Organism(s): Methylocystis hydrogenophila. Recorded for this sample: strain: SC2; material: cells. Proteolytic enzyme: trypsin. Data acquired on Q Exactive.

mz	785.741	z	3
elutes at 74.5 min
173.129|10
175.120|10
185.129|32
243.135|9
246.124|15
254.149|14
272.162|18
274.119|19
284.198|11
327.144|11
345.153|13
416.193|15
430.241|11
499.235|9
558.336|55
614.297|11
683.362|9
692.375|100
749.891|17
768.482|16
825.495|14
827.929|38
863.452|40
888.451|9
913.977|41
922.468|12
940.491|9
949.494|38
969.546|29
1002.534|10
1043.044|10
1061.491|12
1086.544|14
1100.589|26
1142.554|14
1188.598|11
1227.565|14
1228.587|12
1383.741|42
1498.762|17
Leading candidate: IASWATAGVDPSVMGSGPIPASRK
Confidence: 99%
Close rivals: none close
Molecular formula: C103H167N29O32S
Explained intensity: 71%
Bond coverage: 12 of 23
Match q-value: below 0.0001
Interpreted peaks:
173.129|10 (n/a)
175.120|10 (n/a)
185.129|32 (b2+)
243.135|9 (n/a)
246.124|15 (SW-CO internal)
254.149|14 (b3-H2O+)
272.162|18 (b3+)
274.119|19 (SW internal)
284.198|11 (n/a)
327.144|11 (n/a)
345.153|13 (n/a)
416.193|15 (ASWA internal)
430.241|11 (n/a)
499.235|9 (n/a)
558.336|55 (y5+)
614.297|11 (n/a)
683.362|9 (n/a)
692.375|100 (y14++)
749.891|17 (y15++)
768.482|16 (n/a)
825.495|14 (y8+)
827.929|38 (y17++)
863.452|40 (y18++)
888.451|9 (n/a)
913.977|41 (y19++)
922.468|12 (n/a)
940.491|9 (y20-H2O++)
949.494|38 (y20++)
969.546|29 (y10+)
1002.534|10 (n/a)
1043.044|10 (n/a)
1061.491|12 (n/a)
1086.544|14 (n/a)
1100.589|26 (y11+)
1142.554|14 (n/a)
1188.598|11 (n/a)
1227.565|14 (n/a)
1228.587|12 (n/a)
1383.741|42 (y14+)
1498.762|17 (y15+)